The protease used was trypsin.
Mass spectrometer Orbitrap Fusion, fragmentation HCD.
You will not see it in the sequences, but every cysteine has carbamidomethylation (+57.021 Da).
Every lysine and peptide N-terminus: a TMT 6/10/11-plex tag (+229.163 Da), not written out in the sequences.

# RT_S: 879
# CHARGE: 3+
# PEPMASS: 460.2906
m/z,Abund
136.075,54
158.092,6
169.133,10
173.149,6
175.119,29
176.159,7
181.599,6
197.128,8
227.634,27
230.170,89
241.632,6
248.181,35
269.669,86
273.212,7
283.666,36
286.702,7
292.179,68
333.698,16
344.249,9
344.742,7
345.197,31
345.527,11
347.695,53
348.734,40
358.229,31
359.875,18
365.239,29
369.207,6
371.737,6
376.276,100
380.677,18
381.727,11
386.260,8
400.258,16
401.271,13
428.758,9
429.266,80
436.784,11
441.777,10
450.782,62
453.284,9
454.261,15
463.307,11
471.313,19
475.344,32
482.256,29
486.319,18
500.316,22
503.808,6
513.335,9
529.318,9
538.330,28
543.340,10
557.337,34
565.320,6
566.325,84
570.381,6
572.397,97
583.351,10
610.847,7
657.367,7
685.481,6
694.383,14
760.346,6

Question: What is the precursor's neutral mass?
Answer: 1377.850 Da; that is (m/z − 1.00728) times 3.

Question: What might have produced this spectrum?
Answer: QAHQIPVK
Assignment confidence: 0.99

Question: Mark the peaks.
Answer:
230.170: whole tag
283.666: b3^2
286.702: y3^2
347.695: b4^2
358.229: b1
376.276: y1
401.271: a2
429.266: b2
475.344: y2
538.330: a3
566.325: b3
572.397: y3
685.481: y4
694.383: b4